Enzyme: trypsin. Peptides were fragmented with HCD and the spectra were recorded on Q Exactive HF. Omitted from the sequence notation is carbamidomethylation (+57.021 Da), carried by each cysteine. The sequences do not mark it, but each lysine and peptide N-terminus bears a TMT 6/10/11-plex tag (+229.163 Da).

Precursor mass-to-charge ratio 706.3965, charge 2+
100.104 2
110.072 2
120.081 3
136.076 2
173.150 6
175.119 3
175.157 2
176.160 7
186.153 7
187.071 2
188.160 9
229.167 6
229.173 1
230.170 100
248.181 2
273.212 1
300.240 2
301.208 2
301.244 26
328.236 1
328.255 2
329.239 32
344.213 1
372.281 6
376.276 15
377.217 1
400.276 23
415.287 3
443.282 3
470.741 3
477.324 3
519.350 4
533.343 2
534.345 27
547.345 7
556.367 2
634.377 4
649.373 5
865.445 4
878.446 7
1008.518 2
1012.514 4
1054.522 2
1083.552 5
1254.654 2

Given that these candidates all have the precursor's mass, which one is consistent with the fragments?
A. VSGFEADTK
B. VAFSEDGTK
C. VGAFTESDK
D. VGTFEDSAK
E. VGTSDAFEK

Candidate B: VAFSEDGTK. The matched b and y ions number 4 for A, 12 for B, 3 for C, 7 for D and 3 for E.

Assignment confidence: 99%
Fragment annotation: F immonium (120.081) | intact tag (230.170) | a1 (301.244) | b1 (329.239) | a2 (372.281) | y1 (376.276) | b2 (400.276) | y2 (477.324) | a3 (519.350) | y3 (534.345) | b3 (547.345) | b4 (634.377) | y4 (649.373) | y6 (865.445) | b6 (878.446) | y7 (1012.514) | y8 (1083.552)